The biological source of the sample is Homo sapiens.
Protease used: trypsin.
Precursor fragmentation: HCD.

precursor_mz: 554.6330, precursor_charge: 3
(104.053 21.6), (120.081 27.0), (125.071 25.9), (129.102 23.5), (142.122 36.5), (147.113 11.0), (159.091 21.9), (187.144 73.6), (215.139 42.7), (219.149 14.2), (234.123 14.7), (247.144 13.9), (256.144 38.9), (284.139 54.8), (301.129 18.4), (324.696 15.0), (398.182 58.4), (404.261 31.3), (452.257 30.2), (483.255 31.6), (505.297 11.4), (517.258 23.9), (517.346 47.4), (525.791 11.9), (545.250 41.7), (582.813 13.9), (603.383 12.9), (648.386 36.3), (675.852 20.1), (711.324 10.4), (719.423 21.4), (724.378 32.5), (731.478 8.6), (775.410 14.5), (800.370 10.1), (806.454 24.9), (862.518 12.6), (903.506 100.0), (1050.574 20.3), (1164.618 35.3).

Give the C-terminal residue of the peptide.
Lysine, i.e. K.

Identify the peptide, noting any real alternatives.
ITPWNFPSAMITRK
Reliability: firm
Alternatives: nothing close

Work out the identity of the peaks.
147.113	y1
404.261	y3
517.346	y4
648.386	y5
324.696	y5++
719.423	y6
806.454	y7
903.506	y8
452.257	y8++
1050.574	y9
525.791	y9++
1164.618	y10
582.813	y10++
675.852	y11++
724.378	y12++
483.255	y12+++
215.139	b2
129.102	y1-H2O
187.144	a2
256.144	int. PW-CO
284.139	int. PW
301.129	int. WN
398.182	int. PWN
545.250	int. PWNF
104.053	imm(M)
120.081	imm(F)
159.091	imm(W)